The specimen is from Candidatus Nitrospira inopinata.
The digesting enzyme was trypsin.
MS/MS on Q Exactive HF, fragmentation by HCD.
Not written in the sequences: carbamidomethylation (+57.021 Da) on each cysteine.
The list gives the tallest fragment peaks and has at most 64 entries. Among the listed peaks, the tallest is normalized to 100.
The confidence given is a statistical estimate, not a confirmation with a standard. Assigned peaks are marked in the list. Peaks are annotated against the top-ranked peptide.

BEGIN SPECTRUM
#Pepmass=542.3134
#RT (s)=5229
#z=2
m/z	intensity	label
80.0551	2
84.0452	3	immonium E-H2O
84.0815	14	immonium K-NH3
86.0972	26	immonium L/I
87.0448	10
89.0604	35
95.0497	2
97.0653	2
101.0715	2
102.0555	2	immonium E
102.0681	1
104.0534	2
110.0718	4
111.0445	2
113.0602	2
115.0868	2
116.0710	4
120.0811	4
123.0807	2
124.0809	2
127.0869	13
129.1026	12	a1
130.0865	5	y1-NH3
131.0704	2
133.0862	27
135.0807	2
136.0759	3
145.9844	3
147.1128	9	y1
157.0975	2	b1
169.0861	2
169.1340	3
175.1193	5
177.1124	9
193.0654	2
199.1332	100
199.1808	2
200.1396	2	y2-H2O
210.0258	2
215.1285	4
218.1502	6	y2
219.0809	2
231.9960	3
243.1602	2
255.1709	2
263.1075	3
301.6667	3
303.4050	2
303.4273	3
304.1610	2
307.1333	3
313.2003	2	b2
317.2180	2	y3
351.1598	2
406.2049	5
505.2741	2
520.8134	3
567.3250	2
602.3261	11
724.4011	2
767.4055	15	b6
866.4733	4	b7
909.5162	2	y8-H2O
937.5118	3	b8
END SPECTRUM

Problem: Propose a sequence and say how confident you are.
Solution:
1) [+43.0058]-LRPIEDVAK, 85%
2) anything else, 15%

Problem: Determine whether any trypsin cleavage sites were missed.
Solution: No site was missed.

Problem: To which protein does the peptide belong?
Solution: DUF255 domain-containing protein (NITINOP_2315, A0A0S4KSG6), residues 375 to 383.

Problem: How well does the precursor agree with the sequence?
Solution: Taking 542.3115 as the calculated m/z, the error equals +3.5 ppm.